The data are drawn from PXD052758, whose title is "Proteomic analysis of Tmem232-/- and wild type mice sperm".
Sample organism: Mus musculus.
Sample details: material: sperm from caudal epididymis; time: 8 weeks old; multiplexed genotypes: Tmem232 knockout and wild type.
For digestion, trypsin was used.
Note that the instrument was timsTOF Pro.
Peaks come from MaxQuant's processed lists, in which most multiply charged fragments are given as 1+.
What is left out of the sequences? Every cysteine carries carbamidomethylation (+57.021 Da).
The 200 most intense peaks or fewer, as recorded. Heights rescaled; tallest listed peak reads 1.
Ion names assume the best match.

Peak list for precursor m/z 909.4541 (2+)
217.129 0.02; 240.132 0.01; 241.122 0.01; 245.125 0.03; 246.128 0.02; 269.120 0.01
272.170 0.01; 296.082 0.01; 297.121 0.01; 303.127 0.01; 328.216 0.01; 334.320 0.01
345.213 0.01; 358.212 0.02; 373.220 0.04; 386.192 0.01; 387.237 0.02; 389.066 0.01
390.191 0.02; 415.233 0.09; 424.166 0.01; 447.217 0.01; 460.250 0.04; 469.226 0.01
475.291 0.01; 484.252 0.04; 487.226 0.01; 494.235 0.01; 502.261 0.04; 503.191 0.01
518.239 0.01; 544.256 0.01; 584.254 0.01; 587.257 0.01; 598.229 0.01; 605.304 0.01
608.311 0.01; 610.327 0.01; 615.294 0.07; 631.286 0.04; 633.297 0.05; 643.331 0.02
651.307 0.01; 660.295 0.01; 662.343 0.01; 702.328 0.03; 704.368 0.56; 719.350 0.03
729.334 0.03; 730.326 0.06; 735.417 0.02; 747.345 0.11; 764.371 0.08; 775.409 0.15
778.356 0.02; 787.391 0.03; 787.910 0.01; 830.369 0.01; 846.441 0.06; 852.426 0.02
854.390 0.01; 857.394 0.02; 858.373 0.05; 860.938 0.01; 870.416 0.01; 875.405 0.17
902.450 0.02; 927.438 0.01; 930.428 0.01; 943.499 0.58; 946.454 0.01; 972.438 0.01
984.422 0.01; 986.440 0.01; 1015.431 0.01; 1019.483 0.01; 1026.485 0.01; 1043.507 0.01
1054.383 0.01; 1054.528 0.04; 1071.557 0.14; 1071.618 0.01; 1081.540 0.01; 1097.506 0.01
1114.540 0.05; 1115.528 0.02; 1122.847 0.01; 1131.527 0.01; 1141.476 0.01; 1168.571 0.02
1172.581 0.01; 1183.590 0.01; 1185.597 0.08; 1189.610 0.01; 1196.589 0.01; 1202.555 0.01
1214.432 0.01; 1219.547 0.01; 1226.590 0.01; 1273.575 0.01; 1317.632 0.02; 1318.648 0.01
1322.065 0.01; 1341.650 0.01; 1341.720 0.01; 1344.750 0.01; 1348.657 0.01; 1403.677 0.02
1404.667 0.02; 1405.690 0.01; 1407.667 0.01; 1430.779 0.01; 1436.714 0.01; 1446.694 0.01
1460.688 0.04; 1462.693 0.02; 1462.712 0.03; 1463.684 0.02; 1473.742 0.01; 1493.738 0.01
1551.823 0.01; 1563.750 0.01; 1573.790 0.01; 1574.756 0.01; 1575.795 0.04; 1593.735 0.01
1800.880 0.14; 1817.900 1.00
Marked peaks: 373.220 y3 +PTR, 460.250 y4 +S, 704.368 y6 +PF, 775.409 y7 +A, 846.441 y8 +A, 943.499 y9 +P, 1071.557 y10 +Q, 1185.597 y11 +N, 1403.677 y13 +SM, 702.328 y13++, 1460.688 y14 +G, 1573.790 y15 +L, 787.391 y15++, 860.938 y16++ +F, 245.125 b2 +PF, 358.212 b3 +L, 415.233 b4 +G, 502.261 b5 +S, 633.297 b6 +M, 747.345 b7 +N, 875.405 b8 +Q, 1043.507 b10 +PA, 1114.540 b11 +A, 1054.528 y10-NH3, 1168.571 y11-NH3, 852.426 y16-NH3++, 484.252 b5-H2O, 615.294 b6-H2O, 729.334 b7-H2O, 730.326 b7-NH3, 857.394 b8-H2O, 858.373 b8-NH3, 1026.485 b10-NH3, 1097.506 b11-NH3, 217.129 a2, 387.237 a4, 719.350 a7, 1817.900 precursor, 240.132 PAA internal
Putative IDs:
1) PFLGSMNQPAAPFSPTR (99%)
Modifications: none | Chemical formula: C82H124N22O23S | Monoisotopic mass: 1816.8930 Da | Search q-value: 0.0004 | Source protein: Synaptopodin-2 (Synpo2, Q91YE8) | Organism: Mus musculus | Precursor neutral mass: 1816.894 Da